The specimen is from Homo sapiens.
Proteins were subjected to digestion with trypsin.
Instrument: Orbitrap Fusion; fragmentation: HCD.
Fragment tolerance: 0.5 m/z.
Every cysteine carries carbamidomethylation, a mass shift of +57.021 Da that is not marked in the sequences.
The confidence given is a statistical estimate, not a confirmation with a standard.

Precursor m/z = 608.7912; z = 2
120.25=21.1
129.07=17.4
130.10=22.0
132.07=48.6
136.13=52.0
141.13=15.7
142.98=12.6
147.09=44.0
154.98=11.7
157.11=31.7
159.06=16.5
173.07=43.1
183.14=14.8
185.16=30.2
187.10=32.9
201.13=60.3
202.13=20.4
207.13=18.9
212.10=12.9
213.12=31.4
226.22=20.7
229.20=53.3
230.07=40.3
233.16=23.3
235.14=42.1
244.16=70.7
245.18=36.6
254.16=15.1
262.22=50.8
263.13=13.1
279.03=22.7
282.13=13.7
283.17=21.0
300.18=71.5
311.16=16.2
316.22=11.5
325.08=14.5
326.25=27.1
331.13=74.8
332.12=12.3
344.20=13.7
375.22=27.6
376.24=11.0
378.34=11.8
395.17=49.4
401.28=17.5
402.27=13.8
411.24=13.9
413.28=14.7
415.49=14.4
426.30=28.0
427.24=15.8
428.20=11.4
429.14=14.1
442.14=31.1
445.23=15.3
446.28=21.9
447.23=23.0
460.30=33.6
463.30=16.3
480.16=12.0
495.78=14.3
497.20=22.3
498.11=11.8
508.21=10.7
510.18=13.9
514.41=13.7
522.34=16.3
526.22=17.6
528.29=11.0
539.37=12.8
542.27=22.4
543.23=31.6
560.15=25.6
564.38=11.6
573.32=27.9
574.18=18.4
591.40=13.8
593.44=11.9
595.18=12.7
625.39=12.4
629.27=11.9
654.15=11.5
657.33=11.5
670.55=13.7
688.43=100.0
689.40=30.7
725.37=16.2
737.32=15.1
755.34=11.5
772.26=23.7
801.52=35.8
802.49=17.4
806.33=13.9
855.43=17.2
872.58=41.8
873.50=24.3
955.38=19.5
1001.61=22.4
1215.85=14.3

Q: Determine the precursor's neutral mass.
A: A neutral mass of 1215.568 Da follows from (m/z − 1.00728) × 2.

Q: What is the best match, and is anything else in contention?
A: DNTDNPDLSIL (very high)

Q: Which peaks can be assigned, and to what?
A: 132.07 is y1, 212.10 is b2-H2O, 213.12 is b2-NH3, 331.13 is b3, 429.14 is b4-NH3, 445.23 is y4, 446.28 is b4, 542.27 is b5-H2O or y5-H2O, 560.15 is b5 or y5, 657.33 is y6 or b6, 772.26 is b7, 955.38 is b9-NH3

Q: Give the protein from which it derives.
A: Calsequestrin-2 (CASQ2, O14958), residues 294 to 304.

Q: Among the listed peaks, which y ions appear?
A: y1 and y4.

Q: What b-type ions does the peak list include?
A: b3, b4 and b7.